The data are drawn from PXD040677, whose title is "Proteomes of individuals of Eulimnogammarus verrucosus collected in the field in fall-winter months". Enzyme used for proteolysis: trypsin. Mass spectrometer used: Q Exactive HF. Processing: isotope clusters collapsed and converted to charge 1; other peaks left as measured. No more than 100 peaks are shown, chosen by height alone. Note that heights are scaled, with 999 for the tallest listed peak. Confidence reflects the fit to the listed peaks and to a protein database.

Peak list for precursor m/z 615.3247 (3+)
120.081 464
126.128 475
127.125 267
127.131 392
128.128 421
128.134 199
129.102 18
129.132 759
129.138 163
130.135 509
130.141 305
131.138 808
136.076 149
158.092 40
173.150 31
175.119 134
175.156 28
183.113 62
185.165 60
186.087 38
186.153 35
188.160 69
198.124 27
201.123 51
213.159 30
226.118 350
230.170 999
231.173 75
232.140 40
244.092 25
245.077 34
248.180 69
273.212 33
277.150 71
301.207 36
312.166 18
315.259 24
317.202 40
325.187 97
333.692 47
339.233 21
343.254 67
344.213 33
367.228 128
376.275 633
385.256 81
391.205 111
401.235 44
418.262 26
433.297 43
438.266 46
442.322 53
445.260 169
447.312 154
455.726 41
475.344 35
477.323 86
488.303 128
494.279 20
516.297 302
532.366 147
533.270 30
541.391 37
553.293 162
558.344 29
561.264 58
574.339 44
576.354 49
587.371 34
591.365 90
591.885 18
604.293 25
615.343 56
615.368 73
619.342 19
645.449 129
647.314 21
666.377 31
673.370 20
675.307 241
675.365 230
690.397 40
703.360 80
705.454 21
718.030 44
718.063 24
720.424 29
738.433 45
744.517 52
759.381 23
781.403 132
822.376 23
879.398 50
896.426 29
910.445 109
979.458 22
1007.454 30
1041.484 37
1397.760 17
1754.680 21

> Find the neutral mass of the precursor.
1842.952 Da, the result of (m/z minus 1.00728) times 3.

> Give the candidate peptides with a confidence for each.
[TMT6plex]-HADLDEMLNEAK[TMT6plex] (very high)

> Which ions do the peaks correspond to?
m/z 376.275: y(1)+
m/z 447.312: y(2)+
m/z 576.354: y(3)+
m/z 690.397: y(4)+
m/z 367.228: b(1)+
m/z 438.266: b(2)+
m/z 553.293: b(3)+
m/z 277.150: b(3)++
m/z 666.377: b(4)+
m/z 333.692: b(4)++
m/z 781.403: b(5)+
m/z 391.205: b(5)++
m/z 910.445: b(6)+
m/z 455.726: b(6)++
m/z 1041.484: b(7)+
m/z 558.344: y(3)-H2O+
m/z 673.370: y(4)-NH3+
m/z 339.233: a(1)+
m/z 230.170: tag ion
m/z 126.128: tag reporter
m/z 127.125: tag reporter
m/z 127.131: tag reporter
m/z 128.128: tag reporter
m/z 128.134: tag reporter
m/z 129.132: tag reporter
m/z 129.138: tag reporter
m/z 130.135: tag reporter
m/z 130.141: tag reporter
m/z 131.138: tag reporter
m/z 231.173: tag ion iso1

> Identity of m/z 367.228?
m/z 367.228 is labelled b(1)+, which refers to the first residue (H), charge 1+.